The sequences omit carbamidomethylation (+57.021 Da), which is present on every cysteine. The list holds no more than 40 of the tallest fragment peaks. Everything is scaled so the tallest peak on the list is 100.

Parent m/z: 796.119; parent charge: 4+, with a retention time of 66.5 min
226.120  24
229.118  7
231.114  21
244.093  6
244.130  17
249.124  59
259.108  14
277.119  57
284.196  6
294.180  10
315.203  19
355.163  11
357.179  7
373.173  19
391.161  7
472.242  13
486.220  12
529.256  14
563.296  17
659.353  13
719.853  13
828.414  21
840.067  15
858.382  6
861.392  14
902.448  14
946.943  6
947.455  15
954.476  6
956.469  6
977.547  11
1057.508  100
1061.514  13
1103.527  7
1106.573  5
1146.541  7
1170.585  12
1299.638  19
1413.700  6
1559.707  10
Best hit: EFIPDPQGSNM(ox)M(ox)FAFFAQHFTHQFFK 0.60
Peak annotations: 294.18 y2+, 954.48 y7+, 828.41 y13++, 277.12 b2+, 259.11 b2-H2O+, 249.12 a2+

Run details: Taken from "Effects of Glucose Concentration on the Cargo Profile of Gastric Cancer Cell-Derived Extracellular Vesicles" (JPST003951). Source species: Mus musculus. Conditions of this sample: strain: GAN-KP gastric cancer cells; material: extracellular vesicles from conditioned medium. Peptides were produced with trypsin as the protease. The peptides were measured on Q Exactive.